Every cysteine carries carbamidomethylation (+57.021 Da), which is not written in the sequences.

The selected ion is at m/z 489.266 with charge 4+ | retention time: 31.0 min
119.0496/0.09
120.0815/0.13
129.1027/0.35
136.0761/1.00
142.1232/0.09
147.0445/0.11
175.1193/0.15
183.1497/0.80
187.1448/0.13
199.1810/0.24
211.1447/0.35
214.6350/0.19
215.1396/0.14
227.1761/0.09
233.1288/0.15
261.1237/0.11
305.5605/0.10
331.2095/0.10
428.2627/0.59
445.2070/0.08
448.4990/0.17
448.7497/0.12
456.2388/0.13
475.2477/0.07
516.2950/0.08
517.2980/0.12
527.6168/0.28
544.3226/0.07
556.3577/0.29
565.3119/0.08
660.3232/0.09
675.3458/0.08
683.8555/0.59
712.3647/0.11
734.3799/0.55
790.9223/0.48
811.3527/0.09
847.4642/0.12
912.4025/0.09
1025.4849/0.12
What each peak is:
y1	175.1193
y3	331.2095
y4	428.2627
y4++	214.6350
y5	556.3577
y13++	683.8555
y13+++	456.2388
y14++	734.3799
y15++	790.9223
y15+++	527.6168
y16++	847.4642
y16+++	565.3119
y17++++	448.4990
b2	261.1237
y13-NH3++	675.3458
a2	233.1288
internal PI-CO	183.1497
internal IT-CO	187.1448
internal II-CO	199.1810
internal PI	211.1447
internal IT	215.1396
internal II	227.1761
immonium Y	136.0761
y17++++ isotope	448.7497
Interpretation: YPIITPRPACGGDKPGVR [90%]
Mods: only the fixed ones | Molecular formula: C86H140N26O24S | Calculated mass: 1953.0255 Da | Share of listed intensity explained: 80% | Protein match: Aggrecan core protein (Acan, Q61282) | Residues: 643-660 | Stretches of unproven order: P6-D13, G16-V17

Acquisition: The sample was prepared from Mus musculus. Sample conditions: treatment: pulsed SILAC heavy lysine diet. For digestion, trypsin was used. Fragmentation technique: HCD.